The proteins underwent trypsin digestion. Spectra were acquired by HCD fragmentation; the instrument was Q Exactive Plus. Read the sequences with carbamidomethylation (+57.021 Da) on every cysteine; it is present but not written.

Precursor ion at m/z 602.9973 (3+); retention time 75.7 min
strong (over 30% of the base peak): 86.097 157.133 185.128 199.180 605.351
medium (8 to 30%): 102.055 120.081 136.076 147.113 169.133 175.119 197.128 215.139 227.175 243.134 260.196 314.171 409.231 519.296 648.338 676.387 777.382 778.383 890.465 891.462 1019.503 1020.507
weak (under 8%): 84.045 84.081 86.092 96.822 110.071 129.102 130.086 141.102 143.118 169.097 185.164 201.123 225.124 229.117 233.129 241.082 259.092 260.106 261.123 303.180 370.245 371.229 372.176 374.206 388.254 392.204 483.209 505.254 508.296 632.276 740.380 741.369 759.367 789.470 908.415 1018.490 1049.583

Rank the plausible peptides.
LLVETDSPYLAPVPHR
Confidence: confident, 99%

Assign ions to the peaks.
{"84.045": "E-H2O immonium", "86.097": "L/I immonium", "102.055": "E immonium", "110.071": "H immonium", "136.076": "Y immonium", "175.119": "y(1)", "199.180": "a(2)", "227.175": "b(2)", "303.180": "y(5)^2+", "374.206": "int. PYL", "392.204": "y(3)-NH3", "409.231": "y(3)", "508.296": "y(4)", "605.351": "y(5)", "676.387": "y(6)", "740.380": "b(7)-H2O", "741.369": "y(13)^2+", "789.470": "y(7)", "1018.490": "b(9)", "1049.583": "y(9)"}
Apparently also in the isolation window: ALEIEEMQLK/2 at m/z 602.32, with y(1) 147.113, b(2) 185.128, y(2) 260.196, b(3) 314.171, y(3) 388.254, y(4) 519.296, y(5) 648.338, y(6) 777.382, y(7) 890.465, y(8) 1019.503